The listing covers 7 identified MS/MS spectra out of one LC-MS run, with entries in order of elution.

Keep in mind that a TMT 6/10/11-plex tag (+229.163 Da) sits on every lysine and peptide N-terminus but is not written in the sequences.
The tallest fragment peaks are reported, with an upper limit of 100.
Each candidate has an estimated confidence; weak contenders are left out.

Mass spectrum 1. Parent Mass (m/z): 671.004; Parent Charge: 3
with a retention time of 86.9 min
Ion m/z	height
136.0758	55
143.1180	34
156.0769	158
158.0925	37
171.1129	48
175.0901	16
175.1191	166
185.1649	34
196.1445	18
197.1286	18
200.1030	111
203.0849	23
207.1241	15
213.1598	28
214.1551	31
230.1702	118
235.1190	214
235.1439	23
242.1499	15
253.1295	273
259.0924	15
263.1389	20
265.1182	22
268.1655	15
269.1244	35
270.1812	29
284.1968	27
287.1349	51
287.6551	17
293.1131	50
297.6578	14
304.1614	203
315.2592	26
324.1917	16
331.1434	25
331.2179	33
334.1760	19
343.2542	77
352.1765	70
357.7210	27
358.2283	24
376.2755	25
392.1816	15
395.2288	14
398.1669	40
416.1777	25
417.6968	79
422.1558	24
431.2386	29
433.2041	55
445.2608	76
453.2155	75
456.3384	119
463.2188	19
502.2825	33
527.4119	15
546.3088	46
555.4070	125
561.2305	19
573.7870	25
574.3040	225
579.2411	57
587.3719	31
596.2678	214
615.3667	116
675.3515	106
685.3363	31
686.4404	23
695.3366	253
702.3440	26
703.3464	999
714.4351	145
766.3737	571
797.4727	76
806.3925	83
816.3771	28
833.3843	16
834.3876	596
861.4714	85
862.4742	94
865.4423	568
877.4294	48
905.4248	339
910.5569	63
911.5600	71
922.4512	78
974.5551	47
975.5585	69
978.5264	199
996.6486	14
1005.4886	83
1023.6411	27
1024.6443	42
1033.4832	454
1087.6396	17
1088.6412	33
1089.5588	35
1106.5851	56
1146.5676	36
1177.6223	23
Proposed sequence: TNEEMAQIVAVYEER [99%]
Share of listed intensity explained: 71%
Bonds covered: 14 of 14
Species: Drosophila melanogaster
Residues the ladder does not order: none
Identified fragments:
- b4, 703.3464
- b5, 834.3876
- y6, 766.3737
- y7, 865.4423
- b7, 1033.4832
- b6, 905.4248
- y5, 695.3366
- b3, 574.3040
- y4, 596.2678
- y2, 304.1614
- y8, 978.5264
- y1, 175.1191
- tag ion, 230.1702
- int(AQ), 200.1030
- a4, 675.3515
- a5, 806.3925
- a7, 1005.4886
- b2, 445.2608
- y4-NH3, 579.2411
- y9, 1106.5851
- y3, 433.2041
- immonium Y, 136.0758
- y2-NH3, 287.1349
- int(YE), 293.1131
- a6, 877.4294
- int(VA), 171.1129
- a3, 546.3088
- y1-NH3, 158.0925
- b8, 1146.5676
- y9-NH3, 1089.5588
- int(VA-CO), 143.1180
- int(IV-CO), 185.1649
- b1, 331.2179
- b4-H2O, 685.3363
- int(QI-CO), 214.1551
- int(VAV), 270.1812
- int(IV), 213.1598
- b5-H2O, 816.3771
- int(IVA), 284.1968
- int(MAQ), 331.1434
- y3-NH3, 416.1777
- int(YEE), 422.1558
- y10, 1177.6223
- int(VY-CO), 235.1439
- int(MA), 203.0849
- int(YE-CO), 265.1182
- int(VY), 263.1389
- int(AVY), 334.1760
- int(AVYE), 463.2188
- int(MA-CO), 175.0901
- int(EE), 259.0924
- int(QI), 242.1499
- int(VYE), 392.1816

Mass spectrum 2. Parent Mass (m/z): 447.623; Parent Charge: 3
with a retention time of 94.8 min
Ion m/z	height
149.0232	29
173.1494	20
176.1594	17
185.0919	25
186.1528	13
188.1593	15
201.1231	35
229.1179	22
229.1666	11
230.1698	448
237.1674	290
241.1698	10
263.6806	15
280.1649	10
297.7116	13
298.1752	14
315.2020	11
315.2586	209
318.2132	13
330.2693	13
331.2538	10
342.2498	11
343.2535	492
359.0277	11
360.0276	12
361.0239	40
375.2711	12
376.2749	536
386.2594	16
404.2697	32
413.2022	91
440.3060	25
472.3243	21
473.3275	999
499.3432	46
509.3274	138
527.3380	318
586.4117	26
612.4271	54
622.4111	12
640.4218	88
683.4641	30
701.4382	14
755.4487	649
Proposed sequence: LPSLDLPK [99%]
Share of listed intensity explained: 92%
Bonds covered: 7 of 7
Species: Drosophila melanogaster
Residues the ladder does not order: none
Identified fragments:
- y2, 473.3275
- b5, 755.4487
- y1, 376.2749
- b1, 343.2535
- tag ion, 230.1698
- b3, 527.3380
- y2 2+, 237.1674
- a1, 315.2586
- b3-H2O, 509.3274
- int(PSLD), 413.2022
- b4, 640.4218
- a4, 612.4271
- a3, 499.3432
- int(SL), 201.1231
- y3, 586.4117
- b2, 440.3060
- int(PS), 185.0919
- int(LD), 229.1179
- y4, 701.4382
- int(PSL), 298.1752
- b4-H2O, 622.4111
- int(PSL-H2O), 280.1649

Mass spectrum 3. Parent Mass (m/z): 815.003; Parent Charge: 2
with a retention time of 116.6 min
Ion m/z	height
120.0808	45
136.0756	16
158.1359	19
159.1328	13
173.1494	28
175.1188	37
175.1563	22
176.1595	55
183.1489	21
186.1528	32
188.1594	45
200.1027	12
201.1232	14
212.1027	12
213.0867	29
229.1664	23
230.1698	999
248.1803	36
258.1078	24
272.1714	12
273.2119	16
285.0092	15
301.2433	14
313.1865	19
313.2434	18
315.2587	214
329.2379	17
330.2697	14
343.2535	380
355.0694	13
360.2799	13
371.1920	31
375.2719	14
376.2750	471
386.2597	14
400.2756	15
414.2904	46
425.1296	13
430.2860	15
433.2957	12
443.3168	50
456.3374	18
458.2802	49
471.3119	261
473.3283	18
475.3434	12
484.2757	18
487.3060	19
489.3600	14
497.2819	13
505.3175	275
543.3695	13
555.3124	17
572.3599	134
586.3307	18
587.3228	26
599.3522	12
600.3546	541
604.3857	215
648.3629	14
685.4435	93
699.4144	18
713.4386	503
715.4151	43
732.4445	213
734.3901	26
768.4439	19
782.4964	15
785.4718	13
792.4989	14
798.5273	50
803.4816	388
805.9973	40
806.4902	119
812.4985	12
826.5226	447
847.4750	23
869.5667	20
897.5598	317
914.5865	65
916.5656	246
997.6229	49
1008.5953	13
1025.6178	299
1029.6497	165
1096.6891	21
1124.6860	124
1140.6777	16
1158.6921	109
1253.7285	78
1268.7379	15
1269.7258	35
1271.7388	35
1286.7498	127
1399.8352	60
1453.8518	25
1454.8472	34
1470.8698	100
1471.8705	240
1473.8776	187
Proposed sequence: LQELLAQVEK [99%]
Share of listed intensity explained: 80%
Bonds covered: 9 of 9
Species: Drosophila melanogaster
Residues the ladder does not order: none
Identified fragments:
- tag ion, 230.1698
- b3, 600.3546
- b4, 713.4386
- y1, 376.2750
- b5, 826.5226
- y5, 803.4816
- b1, 343.2535
- b6, 897.5598
- b7, 1025.6178
- y2, 505.3175
- b2, 471.3119
- y6, 916.5656
- y3, 604.3857
- a1, 315.2587
- y4, 732.4445
- y7, 1029.6497
- a3, 572.3599
- y9, 1286.7498
- b8, 1124.6860
- parent-NH3 2+, 806.4902
- y8, 1158.6921
- a4, 685.4435
- b9, 1253.7285
- a5, 798.5273
- a2, 443.3168
- a7, 997.6229
- y4-NH3, 715.4151
- parent-H2O 2+, 805.9973
- y9-NH3, 1269.7258
- int(QEL), 371.1920
- int(QE), 258.1078
- a8, 1096.6891
- a6, 869.5667
- y2-H2O, 487.3060
- int(LAQ), 313.1865
- int(QELL), 484.2757
- y8-H2O, 1140.6777
- y9-H2O, 1268.7379
- y5-H2O, 785.4718
- b7-NH3, 1008.5953
- int(AQ), 200.1027

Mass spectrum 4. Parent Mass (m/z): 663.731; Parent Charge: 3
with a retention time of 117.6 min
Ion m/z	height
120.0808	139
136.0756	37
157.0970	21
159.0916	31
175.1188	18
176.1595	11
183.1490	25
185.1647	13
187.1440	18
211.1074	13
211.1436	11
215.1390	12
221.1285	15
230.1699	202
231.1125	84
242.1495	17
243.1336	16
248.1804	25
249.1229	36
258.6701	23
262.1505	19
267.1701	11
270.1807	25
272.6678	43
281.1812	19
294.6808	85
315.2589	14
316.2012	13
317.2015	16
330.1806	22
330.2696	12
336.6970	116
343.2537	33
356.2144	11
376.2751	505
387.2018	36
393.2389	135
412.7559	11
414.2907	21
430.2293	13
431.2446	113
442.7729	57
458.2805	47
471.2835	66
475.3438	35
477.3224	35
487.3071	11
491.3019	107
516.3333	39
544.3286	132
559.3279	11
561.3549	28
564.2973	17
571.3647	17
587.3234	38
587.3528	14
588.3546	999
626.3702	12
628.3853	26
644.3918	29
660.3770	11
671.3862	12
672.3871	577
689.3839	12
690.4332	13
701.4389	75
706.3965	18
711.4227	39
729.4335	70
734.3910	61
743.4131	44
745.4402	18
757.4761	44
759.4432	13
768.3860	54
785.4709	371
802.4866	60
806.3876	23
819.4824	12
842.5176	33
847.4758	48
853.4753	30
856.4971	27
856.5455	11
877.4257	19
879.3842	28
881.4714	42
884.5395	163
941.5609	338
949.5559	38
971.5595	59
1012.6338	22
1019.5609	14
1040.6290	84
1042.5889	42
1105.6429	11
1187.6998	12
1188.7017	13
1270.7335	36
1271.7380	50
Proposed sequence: SNIQIVGVFTIPDK [99%]
Share of listed intensity explained: 71%
Bonds covered: 13 of 13
Residues the ladder does not order: none
Identified fragments:
- y3, 588.3546
- b4, 672.3871
- y1, 376.2751
- b5, 785.4709
- b7, 941.5609
- tag ion, 230.1699
- b6, 884.5395
- immonium F, 120.0808
- b3, 544.3286
- b2, 431.2446
- y2, 491.3019
- y3 2+, 294.6808
- b8, 1040.6290
- int(FT-H2O), 231.1125
- y4, 701.4389
- y5, 802.4866
- b10-H2O 13C, 1271.7380
- a5, 757.4761
- a3, 516.3333
- y6, 949.5559
- b10-H2O, 1270.7335
- int(FT), 249.1229
- a4, 644.3918
- int(IVG), 270.1807
- int(IP-CO), 183.1490
- a8, 1012.6338
- int(VG), 157.0970
- int(TI-CO), 187.1440
- int(IQ), 242.1495
- b1, 317.2015
- int(FT-CO), 221.1285
- b9 13C, 1188.7017
- b9, 1187.6998
- int(TI), 215.1390
- a6, 856.5455
- int(IP), 211.1436
- y8, 1105.6429

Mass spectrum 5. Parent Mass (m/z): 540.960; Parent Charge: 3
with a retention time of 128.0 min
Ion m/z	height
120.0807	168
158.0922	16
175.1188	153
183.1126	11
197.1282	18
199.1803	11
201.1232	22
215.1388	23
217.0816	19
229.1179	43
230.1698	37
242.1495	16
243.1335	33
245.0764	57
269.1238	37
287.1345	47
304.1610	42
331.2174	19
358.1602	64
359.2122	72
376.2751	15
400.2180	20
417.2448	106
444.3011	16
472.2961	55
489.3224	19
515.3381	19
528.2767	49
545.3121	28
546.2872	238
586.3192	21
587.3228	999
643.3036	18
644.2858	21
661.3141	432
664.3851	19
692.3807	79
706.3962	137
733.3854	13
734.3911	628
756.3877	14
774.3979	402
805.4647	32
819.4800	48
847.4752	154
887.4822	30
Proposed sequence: ELDFILDEIER [99%]
Share of listed intensity explained: 93%
Bonds covered: 10 of 10
Species: Drosophila melanogaster
Residues the ladder does not order: none
Identified fragments:
- b3, 587.3228
- b4, 734.3911
- y5, 661.3141
- y6, 774.3979
- y4, 546.2872
- immonium F, 120.0807
- b5, 847.4752
- y1, 175.1188
- a4, 706.3962
- y3, 417.2448
- b1, 359.2122
- int(LDE), 358.1602
- int(DE), 245.0764
- b2, 472.2961
- y4-H2O, 528.2767
- a5, 819.4800
- y2-NH3, 287.1345
- int(LD), 229.1179
- y2, 304.1610
- tag ion, 230.1698
- int(EI), 243.1335
- y7, 887.4822
- int(EI-CO), 215.1388
- int(LD-CO), 201.1232
- y5-NH3, 644.2858
- y3-NH3, 400.2180
- int(DE-CO), 217.0816
- a1, 331.2174
- y5-H2O, 643.3036
- a2, 444.3011
- y1-NH3, 158.0922
- y6-H2O, 756.3877

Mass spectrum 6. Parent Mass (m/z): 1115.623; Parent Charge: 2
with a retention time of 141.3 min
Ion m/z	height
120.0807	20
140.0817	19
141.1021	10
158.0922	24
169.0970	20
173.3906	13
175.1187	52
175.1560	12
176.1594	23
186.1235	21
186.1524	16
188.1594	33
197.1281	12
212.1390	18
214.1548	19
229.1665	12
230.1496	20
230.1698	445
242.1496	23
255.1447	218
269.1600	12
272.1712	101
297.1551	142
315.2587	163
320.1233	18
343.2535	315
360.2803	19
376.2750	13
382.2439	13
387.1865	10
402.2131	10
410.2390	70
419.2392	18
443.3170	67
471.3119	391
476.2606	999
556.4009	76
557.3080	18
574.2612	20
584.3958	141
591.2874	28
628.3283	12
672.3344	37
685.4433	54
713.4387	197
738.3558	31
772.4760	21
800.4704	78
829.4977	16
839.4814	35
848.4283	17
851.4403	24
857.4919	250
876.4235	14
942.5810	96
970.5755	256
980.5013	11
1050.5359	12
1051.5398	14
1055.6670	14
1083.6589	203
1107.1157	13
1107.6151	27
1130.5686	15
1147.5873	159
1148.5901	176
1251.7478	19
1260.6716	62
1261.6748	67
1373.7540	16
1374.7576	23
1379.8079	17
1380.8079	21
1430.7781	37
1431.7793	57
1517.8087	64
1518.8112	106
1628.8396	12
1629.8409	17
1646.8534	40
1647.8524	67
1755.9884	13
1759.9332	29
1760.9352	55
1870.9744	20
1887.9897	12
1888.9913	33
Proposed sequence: LQLESGILPAQIFDGFPR [99%]
Share of listed intensity explained: 94%
Bonds covered: 17 of 17
Species: Drosophila melanogaster
Residues the ladder does not order: none
Identified fragments:
- y4, 476.2606
- tag ion, 230.1698
- b2, 471.3119
- b1, 343.2535
- b7, 970.5755
- b6, 857.4919
- y2-NH3, 255.1447
- b8, 1083.6589
- b4, 713.4387
- y10 13C, 1148.5901
- a1, 315.2587
- y10, 1147.5873
- int(PAQ), 297.1551
- b3, 584.3958
- y14 13C, 1518.8112
- y2, 272.1712
- a7, 942.5810
- b5, 800.4704
- a3, 556.4009
- int(LPAQ), 410.2390
- y11 13C, 1261.6748
- y15 13C, 1647.8524
- a2, 443.3170
- y14, 1517.8087
- y11, 1260.6716
- y13 13C, 1431.7793
- y16 13C, 1760.9352
- a4, 685.4433
- y1, 175.1187
- y15, 1646.8534
- y13, 1430.7781
- int(PAQIFD), 672.3344
- b6-H2O, 839.4814
- y6, 738.3558
- y16, 1759.9332
- y5, 591.2874
- parent-NH3 2+ 13C, 1107.6151
- y7, 851.4403
- y1-NH3, 158.0922
- int(QL), 242.1496
- y12 13C, 1374.7576
- b11 13C, 1380.8079
- a5, 772.4760
- y5-NH3, 574.2612
- immonium F, 120.0807
- y17-NH3, 1870.9744
- int(PA), 169.0970
- int(QL-CO), 214.1548
- b10, 1251.7478
- int(FDG), 320.1233
- int(PAQIF), 557.3080
- y3, 419.2392
- b11, 1379.8079
- y15-H2O 13C, 1629.8409
- y12, 1373.7540
- a6, 829.4977
- y10-NH3, 1130.5686
- y9 13C, 1051.5398
- a8, 1055.6670
- parent-NH3 2+, 1107.1157
- y9, 1050.5359
- y15-H2O, 1628.8396
- y17, 1887.9897
- int(LESG), 387.1865
- int(PA-CO), 141.1021
- y3-NH3, 402.2131

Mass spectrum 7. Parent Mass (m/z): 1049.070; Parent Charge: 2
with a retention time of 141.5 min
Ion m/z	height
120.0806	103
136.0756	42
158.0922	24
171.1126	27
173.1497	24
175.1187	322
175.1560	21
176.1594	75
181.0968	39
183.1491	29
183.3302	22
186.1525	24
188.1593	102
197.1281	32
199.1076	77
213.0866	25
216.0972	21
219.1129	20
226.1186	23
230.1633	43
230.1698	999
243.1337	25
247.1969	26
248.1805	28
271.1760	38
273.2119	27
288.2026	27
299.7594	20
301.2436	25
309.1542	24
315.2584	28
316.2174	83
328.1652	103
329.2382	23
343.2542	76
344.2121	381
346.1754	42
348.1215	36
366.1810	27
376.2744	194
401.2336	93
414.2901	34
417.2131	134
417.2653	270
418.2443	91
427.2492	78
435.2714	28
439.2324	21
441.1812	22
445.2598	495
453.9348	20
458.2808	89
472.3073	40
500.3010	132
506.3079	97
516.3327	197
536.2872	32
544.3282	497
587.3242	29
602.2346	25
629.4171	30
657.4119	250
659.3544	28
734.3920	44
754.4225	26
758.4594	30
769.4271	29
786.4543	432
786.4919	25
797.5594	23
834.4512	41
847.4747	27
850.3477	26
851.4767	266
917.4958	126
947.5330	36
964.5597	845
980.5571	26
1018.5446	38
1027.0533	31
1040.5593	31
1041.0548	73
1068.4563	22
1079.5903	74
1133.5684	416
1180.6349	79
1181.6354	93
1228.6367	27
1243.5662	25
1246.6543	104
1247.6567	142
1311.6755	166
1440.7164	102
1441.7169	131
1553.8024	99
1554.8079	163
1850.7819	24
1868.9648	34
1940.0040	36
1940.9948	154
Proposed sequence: NTVLEMTDLPTFAFLR [99%]
Share of listed intensity explained: 80%
Bonds covered: 14 of 15
Species: Drosophila melanogaster
Residues the ladder does not order: T11-F12
Identified fragments:
- tag ion, 230.1698
- y8, 964.5597
- b3, 544.3282
- b2, 445.2598
- b5, 786.4543
- b8, 1133.5684
- b1, 344.2121
- y1, 175.1187
- a2, 417.2653
- y7, 851.4767
- b4, 657.4119
- a3, 516.3327
- y11, 1311.6755
- y13 13C, 1554.8079
- b9 13C, 1247.6567
- int(PTFA), 417.2131
- y12 13C, 1441.7169
- b6, 917.4958
- b9, 1246.6543
- int(PTF-H2O), 328.1652
- immonium F, 120.0806
- y12, 1440.7164
- y13, 1553.8024
- y4, 506.3079
- y10 13C, 1181.6354
- y3-NH3, 418.2443
- a1, 316.2174
- y10, 1180.6349
- b2-H2O, 427.2492
- int(PT), 199.1076
- y9, 1079.5903
- parent-NH3 2+ 13C, 1041.0548
- int(PTF), 346.1754
- y7-NH3, 834.4512
- int(PT-H2O), 181.0968
- y2-NH3, 271.1760
- b7, 1018.5446
- y8-NH3, 947.5330
- int(MTD), 348.1215
- parent-NH3 2+, 1040.5593
- a5, 758.4594
- a4, 629.4171
- b5-NH3, 769.4271
- y3, 435.2714
- y2, 288.2026
- b9-H2O, 1228.6367
- int(PT-CO), 171.1126
- int(FAF), 366.1810
- y6, 754.4225
- int(LE), 243.1337
- y1-NH3, 158.0922
- int(FA), 219.1129

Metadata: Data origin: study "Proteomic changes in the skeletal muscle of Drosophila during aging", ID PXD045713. Species: Drosophila melanogaster. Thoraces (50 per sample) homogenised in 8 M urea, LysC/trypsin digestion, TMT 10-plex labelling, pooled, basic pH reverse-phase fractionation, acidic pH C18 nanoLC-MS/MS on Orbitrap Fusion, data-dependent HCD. Sample details: run type: fraction series; strain: w1118; material: thorax (skeletal muscle), male; mixed conditions: age 1 week and 8 weeks; fraction: 6. Protease used: trypsin. The fragmentation method was HCD, and the measurements were made on Orbitrap Fusion.